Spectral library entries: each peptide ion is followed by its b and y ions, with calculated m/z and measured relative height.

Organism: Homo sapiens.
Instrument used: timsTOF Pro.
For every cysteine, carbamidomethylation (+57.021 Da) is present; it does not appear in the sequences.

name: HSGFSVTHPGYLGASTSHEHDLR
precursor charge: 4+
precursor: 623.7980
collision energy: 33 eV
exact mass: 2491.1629
x=288.203 y=694 (y2)
x=429.188 y=629 (b4)
x=497.739 y=102 (y8 2+)
x=540.289 y=860 (y4)
x=605.284 y=925 (y11 2+)
x=669.331 y=962 (y5)
x=716.336 y=999 (b7)
x=806.390 y=823 (y6)
x=893.422 y=953 (y7)
x=912.427 y=555 (b18 2+)
x=1081.502 y=731 (y9)
x=1209.561 y=601 (y11)
$$$$

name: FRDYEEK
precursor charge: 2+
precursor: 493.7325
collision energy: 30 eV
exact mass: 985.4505
x=304.177 y=736 (b2)
x=419.204 y=699 (b3)
x=568.261 y=233 (y4)
x=582.267 y=539 (b4)
x=683.288 y=999 (y5)
x=711.310 y=686 (b5)
x=840.352 y=325 (b6)
$$$$

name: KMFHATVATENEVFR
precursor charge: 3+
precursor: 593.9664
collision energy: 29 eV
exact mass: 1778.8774
x=421.256 y=452 (y3)
x=544.270 y=416 (b4)
x=550.298 y=208 (y4)
x=615.307 y=172 (b5)
x=615.800 y=630 (b11 2+)
x=664.341 y=999 (y5)
x=793.384 y=844 (y6)
x=886.460 y=232 (b8)
x=894.432 y=351 (y7)
x=965.469 y=321 (y8)
$$$$

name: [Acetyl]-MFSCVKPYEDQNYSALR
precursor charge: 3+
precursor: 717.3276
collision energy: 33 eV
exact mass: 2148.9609
x=321.127 y=322 (b2)
x=446.272 y=938 (y4)
x=609.336 y=486 (y5)
x=678.315 y=999 (y11 2+)
x=723.378 y=547 (y6)
x=742.362 y=630 (y12 2+)
x=851.437 y=500 (y7)
x=871.912 y=540 (y14 2+)
x=915.428 y=890 (y15 2+)
x=966.464 y=486 (y8)
x=988.962 y=445 (y16 2+)
x=1055.469 y=390 (b8)
x=1095.506 y=534 (y9)
$$$$

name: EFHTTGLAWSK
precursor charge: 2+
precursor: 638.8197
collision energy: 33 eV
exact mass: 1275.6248
x=414.177 y=999 (b3)
x=420.224 y=287 (y3)
x=491.261 y=300 (y4)
x=515.225 y=477 (b4)
x=604.345 y=477 (y5)
x=616.273 y=548 (b5)
x=661.367 y=575 (y6)
x=673.294 y=307 (b6)
x=762.414 y=594 (y7)
x=786.378 y=653 (b7)
x=857.415 y=555 (b8)
x=863.462 y=927 (y8)
x=1000.521 y=581 (y9)
x=1043.495 y=385 (b9)
x=1130.526 y=59 (b10)
$$$$

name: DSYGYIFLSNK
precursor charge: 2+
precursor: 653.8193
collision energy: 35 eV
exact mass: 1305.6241
x=261.156 y=386 (y2)
x=348.188 y=660 (y3)
x=423.151 y=481 (b4)
x=461.272 y=370 (y4)
x=586.214 y=328 (b5)
x=608.340 y=571 (y5)
x=699.298 y=354 (b6)
x=721.424 y=999 (y6)
x=884.488 y=333 (y7)
x=941.509 y=529 (y8)
x=959.451 y=677 (b8)
x=1104.572 y=375 (y9)
$$$$

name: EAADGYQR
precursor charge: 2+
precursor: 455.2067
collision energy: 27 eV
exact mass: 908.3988
x=303.178 y=731 (y2)
x=466.241 y=712 (y3)
x=523.262 y=823 (y4)
x=638.289 y=823 (y5)
x=709.326 y=999 (y6)
x=780.363 y=721 (y7)
$$$$

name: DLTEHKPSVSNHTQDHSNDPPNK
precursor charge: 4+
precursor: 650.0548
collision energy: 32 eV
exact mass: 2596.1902
x=330.166 y=57 (b3)
x=358.208 y=465 (y3)
x=455.261 y=698 (y4)
x=596.267 y=861 (b5)
x=724.362 y=490 (b6)
x=771.363 y=289 (y7)
x=908.447 y=515 (b8)
x=937.425 y=999 (y17 2+)
x=1001.472 y=729 (y18 2+)
x=1071.975 y=239 (b19 2+)
x=1208.591 y=446 (b11)
$$$$

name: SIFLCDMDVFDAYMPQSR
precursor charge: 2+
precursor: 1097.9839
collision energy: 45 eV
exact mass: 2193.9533
x=461.276 y=216 (b4)
x=487.262 y=721 (y4)
x=618.303 y=731 (y5)
x=781.366 y=999 (y6)
x=852.403 y=947 (y7)
x=967.430 y=659 (y8)
x=982.401 y=783 (b8)
x=1081.469 y=556 (b9)
x=1114.499 y=649 (y9)
x=1213.567 y=834 (y10)
x=1577.665 y=371 (b13)
$$$$

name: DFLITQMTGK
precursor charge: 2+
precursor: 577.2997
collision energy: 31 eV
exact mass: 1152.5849
x=263.103 y=633 (b2)
x=305.182 y=755 (y3)
x=376.187 y=534 (b3)
x=436.222 y=557 (y4)
x=489.271 y=473 (b4)
x=564.281 y=755 (y5)
x=590.318 y=442 (b5)
x=665.329 y=854 (y6)
x=778.413 y=823 (y7)
x=891.497 y=999 (y8)
$$$$

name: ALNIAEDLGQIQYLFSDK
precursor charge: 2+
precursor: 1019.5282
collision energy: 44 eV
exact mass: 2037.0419
x=299.171 y=722 (b3)
x=412.255 y=655 (b4)
x=483.293 y=999 (b5)
x=496.240 y=554 (y4)
x=609.324 y=646 (y5)
x=612.335 y=529 (b6)
x=727.362 y=445 (b7)
x=772.388 y=579 (y6)
x=900.446 y=168 (y7)
x=1013.530 y=529 (y8)
x=1138.610 y=638 (b11)
x=1141.589 y=101 (y9)
x=1198.610 y=378 (y10)
x=1266.669 y=579 (b12)
$$$$